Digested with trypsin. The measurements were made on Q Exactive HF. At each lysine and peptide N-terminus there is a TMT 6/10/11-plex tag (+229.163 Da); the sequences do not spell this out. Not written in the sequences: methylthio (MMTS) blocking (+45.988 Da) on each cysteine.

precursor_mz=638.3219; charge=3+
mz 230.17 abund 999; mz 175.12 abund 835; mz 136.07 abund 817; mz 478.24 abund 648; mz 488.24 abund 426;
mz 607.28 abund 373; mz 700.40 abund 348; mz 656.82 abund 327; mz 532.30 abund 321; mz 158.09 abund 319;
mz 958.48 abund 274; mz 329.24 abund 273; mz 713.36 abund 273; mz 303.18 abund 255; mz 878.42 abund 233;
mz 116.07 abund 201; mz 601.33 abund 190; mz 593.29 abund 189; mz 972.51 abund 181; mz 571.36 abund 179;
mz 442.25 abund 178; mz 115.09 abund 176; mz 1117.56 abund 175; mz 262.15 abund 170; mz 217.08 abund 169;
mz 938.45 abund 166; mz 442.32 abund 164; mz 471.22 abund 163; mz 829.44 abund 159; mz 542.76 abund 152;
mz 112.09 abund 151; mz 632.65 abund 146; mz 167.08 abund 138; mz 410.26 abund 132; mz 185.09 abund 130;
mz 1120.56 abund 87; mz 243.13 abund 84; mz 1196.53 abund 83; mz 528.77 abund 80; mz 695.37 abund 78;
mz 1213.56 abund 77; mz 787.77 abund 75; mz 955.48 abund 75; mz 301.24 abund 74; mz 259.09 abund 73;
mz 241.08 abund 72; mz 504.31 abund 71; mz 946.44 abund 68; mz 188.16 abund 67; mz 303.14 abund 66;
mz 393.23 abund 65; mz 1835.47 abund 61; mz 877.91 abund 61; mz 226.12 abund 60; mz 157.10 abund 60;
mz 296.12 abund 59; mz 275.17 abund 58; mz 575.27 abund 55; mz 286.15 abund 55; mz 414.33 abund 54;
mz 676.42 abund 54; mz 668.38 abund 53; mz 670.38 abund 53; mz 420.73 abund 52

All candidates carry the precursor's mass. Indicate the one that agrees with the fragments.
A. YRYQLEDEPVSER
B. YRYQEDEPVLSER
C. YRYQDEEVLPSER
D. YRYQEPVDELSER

C, i.e. YRYQDEEVLPSER.

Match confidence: 99%
Peak annotations:
175.12  y1
488.24  y4
601.33  y5
700.40  y6
829.44  y7
958.48  y8
393.23  b1
275.17  b2^2
420.73  b4^2
955.48  b5
478.24  b5^2
542.76  b6^2
1213.56  b7
607.28  b7^2
656.82  b8^2
713.36  b9^2
158.09  y1-17
286.15  y2-18
471.22  y4-17
532.30  b2-17
695.37  b3-17
938.45  b5-17
1196.53  b7-17
632.65  parent-17^3
157.10  internal PS-28
167.08  internal PS-18
185.09  internal PS
217.08  internal SE
241.08  internal EE-18
259.09  internal EE
112.09  R-17 immonium
136.07  Y immonium
230.17  whole tag